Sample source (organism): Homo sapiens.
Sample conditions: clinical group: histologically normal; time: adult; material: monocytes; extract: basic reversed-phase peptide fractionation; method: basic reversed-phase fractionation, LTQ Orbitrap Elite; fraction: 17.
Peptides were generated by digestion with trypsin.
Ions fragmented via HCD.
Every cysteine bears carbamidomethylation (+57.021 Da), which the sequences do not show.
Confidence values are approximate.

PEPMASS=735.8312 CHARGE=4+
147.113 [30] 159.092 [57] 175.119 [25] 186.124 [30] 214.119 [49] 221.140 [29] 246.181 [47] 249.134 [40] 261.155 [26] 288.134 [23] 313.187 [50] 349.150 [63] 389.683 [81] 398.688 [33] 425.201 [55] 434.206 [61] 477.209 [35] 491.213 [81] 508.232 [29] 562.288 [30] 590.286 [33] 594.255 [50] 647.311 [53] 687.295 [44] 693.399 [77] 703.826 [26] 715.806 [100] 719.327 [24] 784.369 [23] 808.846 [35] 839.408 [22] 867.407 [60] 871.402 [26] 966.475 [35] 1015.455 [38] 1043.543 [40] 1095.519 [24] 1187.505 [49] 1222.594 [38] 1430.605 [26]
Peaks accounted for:
| m/z | ion |
|---|---|
| 175.119 | y1 +R |
| 590.286 | y5 |
| 647.311 | y6 +G |
| 784.369 | y7 +H |
| 871.402 | y8 +S |
| 1015.455 | y10 +GS |
| 508.232 | y10^2 |
| 1187.505 | y12 +GD |
| 594.255 | y12^2 |
| 687.295 | y13^2 +W |
| 1430.605 | y14 +G |
| 715.806 | y14^2 |
| 808.846 | y15^2 +W |
| 398.688 | b7^2 |
| 867.407 | b8 +A |
| 434.206 | b8^2 |
| 966.475 | b9 +V |
| 1095.519 | b10 +E |
| 389.683 | b7-H2O^2 |
| 425.201 | b8-H2O^2 |
| 839.408 | a8 |
| 288.134 | TW internal |
| 159.092 | imm(W) |
Peptide candidates:
1. [Carbamyl]-RHEVGSSAVEQTWGWGDGSSHGSQAER (confidence 0.99)
Mods: carbamylation on the N-terminus
Monoisotopic mass: 2939.2931 Da
Error: +0.9 ppm
Intensity explained: 58%
Backbone bonds with an ion: 14 of 26
Species: Homo sapiens
Order taken from the database: R1-S7, Q11-T12, G16-D17, G18-S19, S23-E26